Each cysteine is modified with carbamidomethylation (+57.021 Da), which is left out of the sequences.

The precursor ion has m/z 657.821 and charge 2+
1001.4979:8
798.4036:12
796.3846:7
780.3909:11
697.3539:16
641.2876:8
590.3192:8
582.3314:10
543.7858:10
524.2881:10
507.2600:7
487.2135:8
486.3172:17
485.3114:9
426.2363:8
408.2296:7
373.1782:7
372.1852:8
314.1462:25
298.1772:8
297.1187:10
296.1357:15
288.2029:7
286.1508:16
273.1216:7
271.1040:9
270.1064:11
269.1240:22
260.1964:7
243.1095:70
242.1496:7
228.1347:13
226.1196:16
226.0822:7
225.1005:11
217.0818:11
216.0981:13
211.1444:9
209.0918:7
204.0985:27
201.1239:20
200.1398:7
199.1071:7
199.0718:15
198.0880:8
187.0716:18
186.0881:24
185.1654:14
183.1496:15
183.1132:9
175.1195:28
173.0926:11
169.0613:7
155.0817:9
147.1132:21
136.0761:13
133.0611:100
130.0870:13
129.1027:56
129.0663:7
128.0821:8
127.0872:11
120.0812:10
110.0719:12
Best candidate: ANGAPISQGVDTAN [0.99]
Chemical formula: C53H87N17O22
Calculated monoisotopic mass: 1313.6212 Da
Cleavages seen: 6 of 13
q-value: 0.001
Neutral mass: 1313.627 Da
Cleavage: one end was not made by the enzyme
Residues whose order the peaks leave open: A1-N2, P5-I6, S7-T12
Peak labels:
ion	m/z
y1	133.0611
y2	204.0985
y10	1001.4979
b2	186.0881
b3	243.1095
b4	314.1462
b6	524.2881
y2-NH3	187.0716
b2-NH3	169.0613
b3-H2O	225.1005
b3-NH3	226.0822
b4-H2O	296.1357
b4-NH3	297.1187
b6-NH3	507.2600
a4	286.1508
int GAP	226.1196
int SQG	273.1216
int PIS	298.1772
int PISQ	426.2363

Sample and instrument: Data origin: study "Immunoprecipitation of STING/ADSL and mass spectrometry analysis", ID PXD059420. organism=Homo sapiens. Recorded for this sample: strain: BT-549; material: cells; genotype: Flag-STING expression; treatment: anti-Flag immunoprecipitation. The proteins had been digested by trypsin. Recorded with HCD fragmentation (instrument: LTQ Orbitrap Elite).